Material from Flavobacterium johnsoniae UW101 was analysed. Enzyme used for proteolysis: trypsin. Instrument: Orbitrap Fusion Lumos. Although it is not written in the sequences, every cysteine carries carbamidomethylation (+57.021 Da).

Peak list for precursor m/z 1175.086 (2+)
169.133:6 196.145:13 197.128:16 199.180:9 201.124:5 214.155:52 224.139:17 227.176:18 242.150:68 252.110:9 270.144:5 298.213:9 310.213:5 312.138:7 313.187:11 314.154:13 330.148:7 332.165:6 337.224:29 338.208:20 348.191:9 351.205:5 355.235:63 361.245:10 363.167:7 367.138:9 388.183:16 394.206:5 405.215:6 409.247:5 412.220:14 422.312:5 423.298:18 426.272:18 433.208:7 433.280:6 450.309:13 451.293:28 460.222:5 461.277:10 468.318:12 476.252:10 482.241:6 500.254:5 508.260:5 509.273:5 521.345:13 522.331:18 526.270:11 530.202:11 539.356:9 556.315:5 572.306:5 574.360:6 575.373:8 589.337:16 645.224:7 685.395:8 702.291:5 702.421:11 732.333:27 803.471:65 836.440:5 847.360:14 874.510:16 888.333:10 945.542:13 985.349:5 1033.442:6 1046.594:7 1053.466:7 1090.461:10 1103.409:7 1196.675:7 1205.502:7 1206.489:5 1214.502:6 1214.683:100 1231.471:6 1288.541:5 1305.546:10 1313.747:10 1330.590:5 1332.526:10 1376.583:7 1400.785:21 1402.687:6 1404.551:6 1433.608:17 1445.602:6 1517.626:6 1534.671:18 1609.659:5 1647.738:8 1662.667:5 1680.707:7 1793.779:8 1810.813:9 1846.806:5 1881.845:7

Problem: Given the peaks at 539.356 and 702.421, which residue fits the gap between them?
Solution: The gap is 163.065, which matches tyrosine (Y), residue mass 163.063.

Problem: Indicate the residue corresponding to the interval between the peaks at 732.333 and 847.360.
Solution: Here the gap is 115.027, a match for aspartate (D) with its residue mass of 115.027.

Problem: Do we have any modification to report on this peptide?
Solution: No, none.

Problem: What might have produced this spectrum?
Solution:
- QILIAYITGATNGWDHNYDAL: 0.90

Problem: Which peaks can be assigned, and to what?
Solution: 199.18: int IL-CO, 214.16: a2, 224.14: b2-H2O, 227.18: int IL, 242.15: b2, 252.11: int HN, 298.21: int LIA, 337.22: b3-H2O, 338.21: b3-NH3, 348.19: int IAY, 355.24: b3, 367.14: int DHN, 450.31: b4-H2O, 451.29: b4-NH3, 461.28: int LIAY, 468.32: b4, 521.35: b5-H2O, 522.33: b5-NH3, 530.20: int DHNY, 539.36: b5, 685.40: b6-NH3, 702.42: b6, 732.33: y6, 847.36: y7, 1033.44: y8, 1090.46: y9, 1305.55: y11, 1376.58: y12, 1433.61: y13, 1517.63: y14-NH3, 1534.67: y14, 1647.74: y15, 1793.78: y16-NH3, 1810.81: y16, 1881.85: y17

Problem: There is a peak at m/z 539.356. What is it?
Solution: At m/z 539.356: b5, corresponding to the first 5 residues (QILIA), charge 1+.

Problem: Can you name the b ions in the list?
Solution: b2, b3, b4, b5 and b6.

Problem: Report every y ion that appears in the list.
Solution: y6, y7, y8, y9, y11, y12, y13, y14, y15, y16 and y17.